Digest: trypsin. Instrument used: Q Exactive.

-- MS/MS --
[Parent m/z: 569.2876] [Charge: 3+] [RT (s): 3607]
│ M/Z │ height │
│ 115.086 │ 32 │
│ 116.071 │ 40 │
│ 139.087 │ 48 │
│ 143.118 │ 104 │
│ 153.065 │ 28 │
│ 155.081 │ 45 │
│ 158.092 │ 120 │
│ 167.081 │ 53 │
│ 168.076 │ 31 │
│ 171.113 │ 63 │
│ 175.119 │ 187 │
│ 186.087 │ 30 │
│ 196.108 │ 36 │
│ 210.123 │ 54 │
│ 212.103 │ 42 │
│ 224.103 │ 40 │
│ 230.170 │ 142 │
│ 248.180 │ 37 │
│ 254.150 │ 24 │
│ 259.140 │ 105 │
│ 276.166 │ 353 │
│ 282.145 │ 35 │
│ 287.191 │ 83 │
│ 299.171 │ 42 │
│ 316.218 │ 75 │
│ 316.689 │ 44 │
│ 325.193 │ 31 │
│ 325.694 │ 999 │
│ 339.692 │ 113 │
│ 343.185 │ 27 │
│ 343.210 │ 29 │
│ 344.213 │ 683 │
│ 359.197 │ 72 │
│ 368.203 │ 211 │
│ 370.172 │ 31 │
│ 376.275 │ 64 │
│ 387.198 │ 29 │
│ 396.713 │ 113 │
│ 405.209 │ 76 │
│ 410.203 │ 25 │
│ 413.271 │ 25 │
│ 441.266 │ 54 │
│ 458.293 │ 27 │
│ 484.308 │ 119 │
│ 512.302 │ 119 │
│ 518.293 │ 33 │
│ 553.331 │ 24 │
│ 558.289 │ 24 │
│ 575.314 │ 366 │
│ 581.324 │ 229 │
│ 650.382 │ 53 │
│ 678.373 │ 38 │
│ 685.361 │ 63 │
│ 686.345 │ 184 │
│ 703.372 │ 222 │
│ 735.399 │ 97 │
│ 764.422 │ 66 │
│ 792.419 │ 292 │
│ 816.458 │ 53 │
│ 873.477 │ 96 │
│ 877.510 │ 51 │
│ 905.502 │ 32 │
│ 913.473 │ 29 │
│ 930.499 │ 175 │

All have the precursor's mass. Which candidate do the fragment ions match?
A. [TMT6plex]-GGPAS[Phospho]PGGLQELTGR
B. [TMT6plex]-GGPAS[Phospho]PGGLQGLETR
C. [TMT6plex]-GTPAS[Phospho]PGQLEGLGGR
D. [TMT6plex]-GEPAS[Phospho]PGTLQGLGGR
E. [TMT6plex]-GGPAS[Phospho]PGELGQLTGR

It is B, [TMT6plex]-GGPAS[Phospho]PGGLQGLETR. Matched b and y ions stand at 10 for A, 13 for B, 2 for C, 2 for D and 7 for E.

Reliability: 99%
Labelled peaks:
143.118,int. GL-CO
155.081,int. GP
158.092,y1-NH3
171.113,int. GL
175.119,y1
186.087,int. QG
212.103,int. PGG
230.170,cleaved tag
259.140,y2-NH3
276.166,y2
287.191,b1
299.171,int. GLQ
316.218,a2
343.185,y6-H2O²⁺
344.213,b2
387.198,y3-H2O
405.209,y3
413.271,a3
441.266,b3
484.308,a4
512.302,b4
518.293,y4
558.289,y5-NH3
575.314,y5
581.324,b5-H3PO4
678.373,b6-H3PO4
685.361,y6-H2O
686.345,y6-NH3
703.372,y6
735.399,b7-H3PO4
792.419,b8-H3PO4
816.458,y7
873.477,y8
905.502,b9-H3PO4
913.473,y9-NH3
930.499,y9